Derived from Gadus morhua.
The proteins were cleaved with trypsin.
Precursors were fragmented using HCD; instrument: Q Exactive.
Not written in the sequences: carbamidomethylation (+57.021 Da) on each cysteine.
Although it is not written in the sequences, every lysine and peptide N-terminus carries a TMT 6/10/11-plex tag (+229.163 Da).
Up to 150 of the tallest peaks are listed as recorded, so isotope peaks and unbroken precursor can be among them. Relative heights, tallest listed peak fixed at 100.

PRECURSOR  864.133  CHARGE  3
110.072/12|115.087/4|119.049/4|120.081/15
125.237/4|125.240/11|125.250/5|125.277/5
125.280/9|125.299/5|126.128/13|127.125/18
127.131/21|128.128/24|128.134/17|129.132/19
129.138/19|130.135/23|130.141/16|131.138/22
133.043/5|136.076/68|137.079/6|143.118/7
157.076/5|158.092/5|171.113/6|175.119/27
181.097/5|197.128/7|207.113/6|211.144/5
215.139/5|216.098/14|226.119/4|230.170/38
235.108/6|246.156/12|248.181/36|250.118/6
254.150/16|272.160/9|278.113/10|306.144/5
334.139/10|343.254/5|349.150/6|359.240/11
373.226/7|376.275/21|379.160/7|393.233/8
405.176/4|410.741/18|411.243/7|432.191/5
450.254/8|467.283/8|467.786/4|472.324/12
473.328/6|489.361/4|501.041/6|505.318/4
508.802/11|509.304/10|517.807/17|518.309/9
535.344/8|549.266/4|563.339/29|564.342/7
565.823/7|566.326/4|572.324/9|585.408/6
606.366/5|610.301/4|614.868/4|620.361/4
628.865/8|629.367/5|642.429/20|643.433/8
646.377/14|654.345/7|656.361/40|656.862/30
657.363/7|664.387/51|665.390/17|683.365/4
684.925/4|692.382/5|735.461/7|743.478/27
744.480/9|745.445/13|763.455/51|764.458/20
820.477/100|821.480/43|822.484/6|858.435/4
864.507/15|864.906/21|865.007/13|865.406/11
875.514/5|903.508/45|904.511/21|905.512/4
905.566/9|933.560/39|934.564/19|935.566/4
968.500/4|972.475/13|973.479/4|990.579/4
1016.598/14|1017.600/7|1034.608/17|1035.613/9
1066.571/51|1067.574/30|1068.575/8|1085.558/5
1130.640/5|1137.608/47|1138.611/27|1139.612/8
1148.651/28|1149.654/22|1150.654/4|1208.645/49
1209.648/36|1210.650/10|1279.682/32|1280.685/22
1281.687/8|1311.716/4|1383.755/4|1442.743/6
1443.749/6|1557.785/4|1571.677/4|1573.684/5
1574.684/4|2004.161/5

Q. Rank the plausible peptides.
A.
1. YGITVGLTNYAAAYCTGLLLAR [confident, 99%]

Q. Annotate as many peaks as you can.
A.
126.128 → reporter ion
127.125 → reporter ion
127.131 → reporter ion
128.128 → reporter ion
128.134 → reporter ion
129.132 → reporter ion
129.138 → reporter ion
130.135 → reporter ion
130.141 → reporter ion
131.138 → reporter ion
133.043 → immonium C(cam)
136.076 → immonium Y
137.079 → immonium Y 13C
143.118 → internal-GI-CO
158.092 → y1-NH3
171.113 → internal-GI
175.119 → y1
197.128 → internal-IT-H2O
207.113 → internal-YA-CO
215.139 → internal-IT
216.098 → internal-TN
230.170 → intact tag
235.108 → internal-YA
246.156 → y2
250.118 → internal-NY-CO
254.150 → internal-GIT-H2O
272.160 → internal-GIT
278.113 → internal-NY
306.144 → internal-YAA
349.150 → internal-NYA
359.240 → y3
379.160 → internal-TNY
393.233 → b1
432.191 → internal-CTGL
450.254 → b2
472.324 → y4
473.328 → y4 13C
535.344 → a3
563.339 → b3
564.342 → b3 13C
585.408 → y5
642.429 → y6
643.433 → y6 13C
646.377 → b4-H2O
664.387 → b4
665.390 → b4 13C
735.461 → a5
743.478 → y7
744.480 → y7 13C
745.445 → b5-H2O
763.455 → b5
764.458 → b5 13C
820.477 → b6
821.480 → b6 13C
822.484 → b6 13C2
903.508 → y8
904.511 → y8 13C
905.512 → y8 13C2
905.566 → a7
933.560 → b7
934.564 → b7 13C
935.566 → b7 13C2
1016.598 → b8-H2O
1017.600 → b8-H2O 13C
1034.608 → b8
1035.613 → b8 13C
1066.571 → y9
1067.574 → y9 13C
1068.575 → y9 13C2
1130.640 → b9-H2O
1137.608 → y10
1138.611 → y10 13C
1139.612 → y10 13C2
1148.651 → b9
1149.654 → b9 13C
1150.654 → b9 13C2
1208.645 → y11
1209.648 → y11 13C
1210.650 → y11 13C2
1279.682 → y12
1280.685 → y12 13C
1281.687 → y12 13C2
1311.716 → b10
1442.743 → y13
1443.749 → y13 13C

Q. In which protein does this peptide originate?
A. Large ribosomal subunit protein uL18 (RPL5, A0A8C5BRZ9), residues 86 to 107.

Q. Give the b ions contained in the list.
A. b1, b2, b3, b4, b5, b6, b7, b8, b9 and b10.

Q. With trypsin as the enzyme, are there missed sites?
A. Count: 0.